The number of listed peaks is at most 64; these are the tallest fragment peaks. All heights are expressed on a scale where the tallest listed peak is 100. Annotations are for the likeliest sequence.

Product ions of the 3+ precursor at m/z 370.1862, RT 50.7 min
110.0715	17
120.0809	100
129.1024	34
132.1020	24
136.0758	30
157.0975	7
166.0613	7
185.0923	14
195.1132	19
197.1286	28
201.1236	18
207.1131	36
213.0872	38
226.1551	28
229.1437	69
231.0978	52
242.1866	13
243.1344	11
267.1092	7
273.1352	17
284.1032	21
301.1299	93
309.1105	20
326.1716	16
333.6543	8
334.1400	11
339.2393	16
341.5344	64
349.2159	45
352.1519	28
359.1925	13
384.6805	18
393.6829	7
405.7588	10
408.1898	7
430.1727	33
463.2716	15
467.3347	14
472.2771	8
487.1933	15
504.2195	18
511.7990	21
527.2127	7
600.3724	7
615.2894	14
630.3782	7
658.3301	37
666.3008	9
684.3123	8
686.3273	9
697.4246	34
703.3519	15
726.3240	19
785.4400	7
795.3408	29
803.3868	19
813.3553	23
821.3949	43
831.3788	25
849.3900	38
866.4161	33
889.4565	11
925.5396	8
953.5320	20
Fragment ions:
m/z 132.1020: y1 +L
m/z 301.1299: b2 +YH
m/z 430.1727: b3 +E
m/z 487.1933: b4 +G
m/z 615.2894: b5 +K
m/z 849.3900: b7 +SF
m/z 243.1344: y2-NH3
m/z 684.3123: b6-H2O
m/z 831.3788: b7-H2O
m/z 273.1352: a2
m/z 821.3949: a7
m/z 110.0715: Imm-H
m/z 120.0809: Imm-F
m/z 136.0758: Imm-Y
Best hit: YHEGKSFQL
Conf.: high
Modifications: none
Chemical formula: C51H73N13O15
Precursor mass error: +1.7 ppm
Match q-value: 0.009
Source protein: Ras association domain-containing protein 4 (RASSF4, Q9H2L5)
Residues: 34-42
Taxon: Homo sapiens

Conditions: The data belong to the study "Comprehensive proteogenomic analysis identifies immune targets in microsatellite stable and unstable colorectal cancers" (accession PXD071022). Species: Homo sapiens. Recorded for this sample: material: primary tumor tissue (colon); clinical group: colorectal adenocarcinoma; extract: HLA class I peptides (W6/32 immunoprecipitation). Peptides analyzed as is, no protease digest. Instrument of acquisition: Orbitrap Ascend.